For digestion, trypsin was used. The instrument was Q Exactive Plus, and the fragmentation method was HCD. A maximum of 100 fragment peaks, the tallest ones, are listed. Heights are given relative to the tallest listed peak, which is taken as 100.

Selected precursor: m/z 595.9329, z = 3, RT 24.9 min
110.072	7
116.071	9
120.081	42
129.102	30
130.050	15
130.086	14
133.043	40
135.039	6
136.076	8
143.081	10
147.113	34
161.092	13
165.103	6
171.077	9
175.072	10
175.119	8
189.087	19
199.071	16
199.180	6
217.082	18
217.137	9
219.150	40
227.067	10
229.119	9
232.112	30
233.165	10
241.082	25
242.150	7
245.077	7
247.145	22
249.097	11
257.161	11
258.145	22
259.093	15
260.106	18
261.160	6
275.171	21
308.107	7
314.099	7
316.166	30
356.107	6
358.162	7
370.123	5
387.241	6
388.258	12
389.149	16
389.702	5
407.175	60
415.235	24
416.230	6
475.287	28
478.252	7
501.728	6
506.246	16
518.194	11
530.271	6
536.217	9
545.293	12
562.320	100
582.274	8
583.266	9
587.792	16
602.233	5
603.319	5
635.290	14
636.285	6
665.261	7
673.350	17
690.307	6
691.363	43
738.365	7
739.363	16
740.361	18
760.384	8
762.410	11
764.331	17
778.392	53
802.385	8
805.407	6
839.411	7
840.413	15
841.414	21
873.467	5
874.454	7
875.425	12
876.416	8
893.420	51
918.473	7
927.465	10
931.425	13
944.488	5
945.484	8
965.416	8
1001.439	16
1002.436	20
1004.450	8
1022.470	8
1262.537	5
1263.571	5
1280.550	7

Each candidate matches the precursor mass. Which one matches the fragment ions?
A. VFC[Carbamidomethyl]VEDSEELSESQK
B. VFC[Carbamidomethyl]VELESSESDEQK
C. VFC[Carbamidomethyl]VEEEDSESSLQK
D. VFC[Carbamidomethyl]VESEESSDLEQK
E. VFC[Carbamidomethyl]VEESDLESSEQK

C, VFC[Carbamidomethyl]VEEEDSESSLQK.

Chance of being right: 99%
Interpreted peaks: 562.320 [y(5)] | 407.175 [b(3)] | 778.392 [y(7)] | 893.420 [y(8)] | 691.363 [y(6)] | 120.081 [immonium F] | 219.150 [a(2)] | 133.043 [immonium C(cam)] | 147.113 [y(1)] | 129.102 [y(1)-H2O] | 232.112 [internal-C[Carbamidomethyl]V-CO] | 475.287 [y(4)] | 241.082 [internal-EE-H2O] | 258.145 [y(2)-NH3] | 247.145 [b(2)] | 275.171 [y(2)] | 189.087 [internal-SE-CO] | 217.082 [internal-SE] | 260.106 [internal-C[Carbamidomethyl]V] | 673.350 [y(6)-H2O] | 764.331 [b(6)] | 506.246 [b(4)] | 389.149 [internal-C[Carbamidomethyl]VE] | 199.071 [internal-SE-H2O] | 259.093 [internal-EE] | 635.290 [b(5)] | 130.086 [y(1)-NH3] | 545.293 [y(5)-NH3] | 388.258 [y(3)] | 257.161 [y(2)-H2O] | 518.194 [internal-C[Carbamidomethyl]VEE] | 227.067 [internal-ED-H2O] | 175.072 [internal-SS] | 229.119 [internal-VE] | 536.217 [internal-FC[Carbamidomethyl]VE] | 760.384 [y(7)-H2O] | 1004.450 [y(9)-H2O] | 1022.470 [y(9)] | 358.162 [internal-VEE] | 1280.550 [y(11)] | 245.077 [internal-ED] | 308.107 [internal-FC[Carbamidomethyl]] | 242.150 [internal-LQ] | 478.252 [a(4)] | 690.307 [y(12) 2+] | 1262.537 [y(11)-H2O] | 389.702 [y(7) 2+]